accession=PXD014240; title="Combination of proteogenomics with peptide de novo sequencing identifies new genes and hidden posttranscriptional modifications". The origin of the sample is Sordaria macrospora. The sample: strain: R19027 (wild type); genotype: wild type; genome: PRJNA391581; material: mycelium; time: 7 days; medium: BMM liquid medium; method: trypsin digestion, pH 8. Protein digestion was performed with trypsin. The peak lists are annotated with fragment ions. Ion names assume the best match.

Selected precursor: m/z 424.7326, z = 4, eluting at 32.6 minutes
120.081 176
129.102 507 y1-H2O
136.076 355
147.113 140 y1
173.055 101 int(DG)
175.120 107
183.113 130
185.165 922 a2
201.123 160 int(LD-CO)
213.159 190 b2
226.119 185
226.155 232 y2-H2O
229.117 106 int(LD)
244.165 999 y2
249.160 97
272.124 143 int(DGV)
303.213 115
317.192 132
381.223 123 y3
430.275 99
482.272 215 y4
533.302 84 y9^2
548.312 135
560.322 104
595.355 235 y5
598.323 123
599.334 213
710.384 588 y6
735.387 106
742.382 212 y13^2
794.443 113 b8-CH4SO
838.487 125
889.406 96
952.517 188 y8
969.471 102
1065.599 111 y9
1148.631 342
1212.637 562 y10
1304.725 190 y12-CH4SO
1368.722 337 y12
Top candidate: VLDGVM(ox)LNKDITHPK
ID confidence: 99%
Modified residues: oxidation on M6
Elemental formula: C74H126N20O23S
Theoretical neutral mass: 1694.9025 Da
Error: -0.7 ppm
Observed mass: 1694.901 Da